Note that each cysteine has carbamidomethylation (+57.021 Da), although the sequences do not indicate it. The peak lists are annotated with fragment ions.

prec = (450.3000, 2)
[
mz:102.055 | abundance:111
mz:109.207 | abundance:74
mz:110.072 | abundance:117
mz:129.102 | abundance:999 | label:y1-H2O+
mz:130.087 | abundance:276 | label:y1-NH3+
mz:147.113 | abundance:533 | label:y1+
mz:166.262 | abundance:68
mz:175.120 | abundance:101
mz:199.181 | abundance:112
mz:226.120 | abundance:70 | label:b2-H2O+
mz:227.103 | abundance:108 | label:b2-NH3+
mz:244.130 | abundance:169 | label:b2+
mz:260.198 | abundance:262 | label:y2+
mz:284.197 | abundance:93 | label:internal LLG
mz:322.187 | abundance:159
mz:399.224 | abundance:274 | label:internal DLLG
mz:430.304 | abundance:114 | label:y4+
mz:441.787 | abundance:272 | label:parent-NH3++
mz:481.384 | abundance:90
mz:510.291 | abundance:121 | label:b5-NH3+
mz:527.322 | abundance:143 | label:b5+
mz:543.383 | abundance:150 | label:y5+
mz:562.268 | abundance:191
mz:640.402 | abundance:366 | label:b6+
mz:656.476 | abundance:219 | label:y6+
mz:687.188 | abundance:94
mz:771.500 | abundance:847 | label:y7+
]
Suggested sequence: KDLLGIIK - secure
PTMs: none
Theoretical neutral mass: 898.5852 Da
Explained intensity: 82%
Bond coverage: 7 of 7
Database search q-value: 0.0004
Source protein: Small ribosomal subunit protein mS31 (MRPS31, Q92665)
Species: Homo sapiens
Neutral mass: 898.585 Da

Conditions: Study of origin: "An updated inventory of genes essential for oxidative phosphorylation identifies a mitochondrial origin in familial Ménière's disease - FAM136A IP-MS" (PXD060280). The biological material was derived from Homo sapiens. The proteins underwent trypsin digestion. How were the spectra acquired? On Orbitrap Exploris 480, using HCD.